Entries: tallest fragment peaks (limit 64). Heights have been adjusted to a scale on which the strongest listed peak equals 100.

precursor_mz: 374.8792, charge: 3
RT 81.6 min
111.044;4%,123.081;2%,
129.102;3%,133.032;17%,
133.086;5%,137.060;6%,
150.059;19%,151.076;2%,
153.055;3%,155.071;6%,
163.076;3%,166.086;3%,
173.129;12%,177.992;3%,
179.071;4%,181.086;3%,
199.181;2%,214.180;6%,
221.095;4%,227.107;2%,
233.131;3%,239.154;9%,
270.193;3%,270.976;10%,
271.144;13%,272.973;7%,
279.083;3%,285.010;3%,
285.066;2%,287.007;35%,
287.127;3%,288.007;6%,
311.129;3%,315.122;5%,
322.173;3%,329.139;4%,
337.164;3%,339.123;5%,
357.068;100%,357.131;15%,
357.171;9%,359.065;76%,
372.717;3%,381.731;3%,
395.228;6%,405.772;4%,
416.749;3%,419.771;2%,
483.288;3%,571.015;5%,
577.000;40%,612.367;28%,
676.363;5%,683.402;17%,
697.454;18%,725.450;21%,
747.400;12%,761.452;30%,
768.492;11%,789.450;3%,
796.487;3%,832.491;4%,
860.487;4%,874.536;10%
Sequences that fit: {"RKLM[Oxidation]MILAM": "45%", "RKLMM[Oxidation]ILAM": "40%"}
Source protein: Bax inhibitor 1 (TMBIM6, P55061); Residues: 219-227; Species: Homo sapiens; Measured neutral mass: 1121.616 Da
Fragment assignments (best match): 150.059 [y1] | 221.095 [y2] | 395.228 [b6^2+] | 612.367 [b5-CH4SO] | 676.363 [b5] | 725.450 [b6-CH4SO] | 761.452 [a6] | 789.450 [b6]

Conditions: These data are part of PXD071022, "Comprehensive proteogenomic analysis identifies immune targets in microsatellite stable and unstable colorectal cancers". This one is from Homo sapiens. The sample: material: primary tumor tissue (colon); clinical group: colorectal adenocarcinoma; extract: HLA class I peptides (W6/32 immunoprecipitation). Digestion protocol: none (no protease). Analysis was carried out on Orbitrap Ascend.